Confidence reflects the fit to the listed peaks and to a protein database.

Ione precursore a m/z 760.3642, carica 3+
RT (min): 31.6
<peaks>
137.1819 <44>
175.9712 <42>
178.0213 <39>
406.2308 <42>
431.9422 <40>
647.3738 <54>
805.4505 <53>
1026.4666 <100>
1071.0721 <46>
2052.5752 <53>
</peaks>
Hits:
* HFNAGIAEADLM[Oxidation]GMSAGLATTGK, 0.40
* HFNAGIAEADLMGM[Oxidation]SAGLATTGK, 0.20
* another sequence or form, 0.40
Ions assigned (first sequence):
ion	m/z
y4	406.2308
y7	647.3738
y9	805.4505
b10	1026.4666

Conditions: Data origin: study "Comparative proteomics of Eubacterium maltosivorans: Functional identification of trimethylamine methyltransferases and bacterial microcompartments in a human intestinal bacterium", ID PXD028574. The sample was sourced from Eubacterium maltosivorans. Recorded for this sample: material: cells; medium: basal medium with 2.5 g/L peptone and 2.5 g/L yeast extract; time: late exponential phase. The protein sample was treated with trypsin for digestion. Instrument = Orbitrap Exploris 480; fragmentation = HCD.